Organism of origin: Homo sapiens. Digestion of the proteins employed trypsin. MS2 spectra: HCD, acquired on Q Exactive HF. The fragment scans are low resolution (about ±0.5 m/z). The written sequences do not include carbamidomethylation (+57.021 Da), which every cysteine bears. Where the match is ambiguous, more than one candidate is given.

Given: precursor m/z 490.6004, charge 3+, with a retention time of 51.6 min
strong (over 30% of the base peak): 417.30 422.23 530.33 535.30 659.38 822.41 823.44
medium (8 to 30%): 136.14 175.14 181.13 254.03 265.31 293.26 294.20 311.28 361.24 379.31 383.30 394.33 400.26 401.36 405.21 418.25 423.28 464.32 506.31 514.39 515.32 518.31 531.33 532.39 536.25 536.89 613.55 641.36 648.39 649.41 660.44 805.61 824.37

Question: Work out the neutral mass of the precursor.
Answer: It is 1468.779 Da, since (m/z − 1.00728) × 3 gives that value.

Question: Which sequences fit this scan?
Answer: (carb)-HLQIIYEINQR
Confidence in the match: 0.85

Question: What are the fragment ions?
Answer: imm. Y at 136.14, y1 at 175.14, b1 at 181.13, b2 at 294.20, a3 at 394.33, y3-NH3 at 400.26, b3-NH3 at 405.21, y3 at 417.30, y3 M+1 at 418.25, b3 at 422.23, b3 M+1 at 423.28, b4-NH3 or b8-H2O²⁺ at 518.31, y4 at 530.33, y4 M+1 at 531.33, b4 at 535.30, b4 M+1 at 536.25, y5-H2O at 641.36, b5 or b10²⁺ at 648.39, y5 at 659.38, y5 M+1 at 660.44, y6 at 822.41, y6 M+1 at 823.44

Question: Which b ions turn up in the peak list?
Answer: b1, b2, b3 and b4.

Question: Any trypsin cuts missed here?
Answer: Missed cleavages: none.

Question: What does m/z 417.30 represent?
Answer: Ion y3 is the peak at m/z 417.30: the last 3 residues (NQR), charge 1+.